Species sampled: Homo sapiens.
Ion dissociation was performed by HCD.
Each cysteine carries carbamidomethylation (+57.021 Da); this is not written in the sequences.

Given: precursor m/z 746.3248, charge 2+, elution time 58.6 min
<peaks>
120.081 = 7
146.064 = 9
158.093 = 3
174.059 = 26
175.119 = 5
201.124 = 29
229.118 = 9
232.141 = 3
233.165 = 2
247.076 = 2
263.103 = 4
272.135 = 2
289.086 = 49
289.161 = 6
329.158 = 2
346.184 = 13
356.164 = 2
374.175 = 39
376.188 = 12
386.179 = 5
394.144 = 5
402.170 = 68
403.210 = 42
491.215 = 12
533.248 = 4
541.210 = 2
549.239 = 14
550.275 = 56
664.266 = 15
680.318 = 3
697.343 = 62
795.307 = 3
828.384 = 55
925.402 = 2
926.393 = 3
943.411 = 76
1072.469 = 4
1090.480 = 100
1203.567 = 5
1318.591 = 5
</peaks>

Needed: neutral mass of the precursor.
1490.635 Da, obtained as 2 × (m/z − 1.00728).

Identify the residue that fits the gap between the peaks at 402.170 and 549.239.
Taking the difference yields 147.069, in agreement with phenylalanine (F), residue mass 147.068.

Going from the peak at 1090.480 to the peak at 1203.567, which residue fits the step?
Delta = 113.087; match: leucine or isoleucine (L/I) (residue mass 113.084).

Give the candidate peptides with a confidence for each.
{"[+42.0106]-MDIFDMFFGGGGR": "firm, 99%"}

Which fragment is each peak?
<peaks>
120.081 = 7 Imm-F
146.064 = 9 a1
158.093 = 3 y1-NH3
174.059 = 26 b1
175.119 = 5 y1
201.124 = 29 internal-DI-CO
229.118 = 9 internal-DI
232.141 = 3 y2
233.165 = 2 ?
247.076 = 2 internal-DM
263.103 = 4 internal-FD
272.135 = 2 y3-NH3
289.086 = 49 b2
289.161 = 6 y3
329.158 = 2 y4-NH3
346.184 = 13 y4
356.164 = 2 ?
374.175 = 39 a3
376.188 = 12 internal-DIF
386.179 = 5 y5-NH3
394.144 = 5 internal-FDM
402.170 = 68 b3
403.210 = 42 y5
491.215 = 12 internal-DIFD
533.248 = 4 y6-NH3
541.210 = 2 internal-FDMF
549.239 = 14 b4
550.275 = 56 y6
664.266 = 15 b5
680.318 = 3 y7-NH3
697.343 = 62 y7
795.307 = 3 b6
828.384 = 55 y8
925.402 = 2 y9-H2O
926.393 = 3 y9-NH3
943.411 = 76 y9
1072.469 = 4 y10-H2O
1090.480 = 100 y10
1203.567 = 5 y11
1318.591 = 5 y12
</peaks>

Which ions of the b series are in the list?
b1, b2, b3, b4, b5 and b6.

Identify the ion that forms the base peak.
The peak at m/z 1090.480 is assigned to y10, which represents the last 10 residues (FDMFFGGGGR), charge 1+.

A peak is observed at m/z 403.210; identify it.
m/z 403.210 is y5: the last 5 residues (GGGGR), charge 1+.